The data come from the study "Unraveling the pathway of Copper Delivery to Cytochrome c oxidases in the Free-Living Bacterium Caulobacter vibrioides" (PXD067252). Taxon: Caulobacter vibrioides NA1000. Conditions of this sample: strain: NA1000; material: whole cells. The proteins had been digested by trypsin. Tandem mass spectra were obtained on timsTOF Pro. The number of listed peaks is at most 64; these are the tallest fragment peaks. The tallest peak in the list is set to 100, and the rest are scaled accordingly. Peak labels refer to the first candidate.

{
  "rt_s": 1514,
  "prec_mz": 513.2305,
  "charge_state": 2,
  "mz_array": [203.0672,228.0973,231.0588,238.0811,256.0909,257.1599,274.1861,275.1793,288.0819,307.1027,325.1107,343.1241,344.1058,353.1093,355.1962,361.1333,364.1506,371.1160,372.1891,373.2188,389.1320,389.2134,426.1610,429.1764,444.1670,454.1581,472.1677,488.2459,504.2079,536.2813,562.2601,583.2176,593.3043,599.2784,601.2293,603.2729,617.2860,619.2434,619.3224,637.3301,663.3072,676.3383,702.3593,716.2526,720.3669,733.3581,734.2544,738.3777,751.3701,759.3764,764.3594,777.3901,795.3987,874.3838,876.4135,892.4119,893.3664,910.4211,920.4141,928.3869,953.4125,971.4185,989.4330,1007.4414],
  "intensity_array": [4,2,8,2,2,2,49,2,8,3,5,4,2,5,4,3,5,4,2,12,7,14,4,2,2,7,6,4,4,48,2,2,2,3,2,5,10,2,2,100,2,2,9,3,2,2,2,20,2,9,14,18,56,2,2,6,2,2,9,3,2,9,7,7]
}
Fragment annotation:
a2: 203.0672
b2: 231.0588
y2-17: 257.1599
y2: 274.1861
b3: 288.0819
a4: 361.1333
int TFD: 364.1506
b4-18: 371.1160
y3-17: 372.1891
b4: 389.1320
y3: 389.2134
b5-18: 472.1677
y4: 536.2813
y5-18: 619.3224
y5: 637.3301
y6-18: 720.3669
b7-18: 734.2544
y6: 738.3777
y7-18: 777.3901
y7: 795.3987
y8-18: 892.4119
y8: 910.4211
Best hit: DDGTTFDVR
Posterior probability: 99%
Alternative assignments: none found
PTMs: none | Formula: C42H64N12O18 | Monoisotopic mass: 1024.4462 Da | Error: +0.3 ppm | Share of listed intensity explained: 68% | Protein match: Aspartyl/glutamyl-tRNA(Asn/Gln) amidotransferase subunit B (gatB, Q9A5L1) | Residues: 122-130 | Precursor neutral mass: 1024.446 Da | Residues the ladder does not order: V8-R9
Another precursor seems to contribute: EMFEDPTR, 2+, precursor 512.72. Ions: y3 373.2188, y4 488.2459, y5 617.2860, y6 764.3594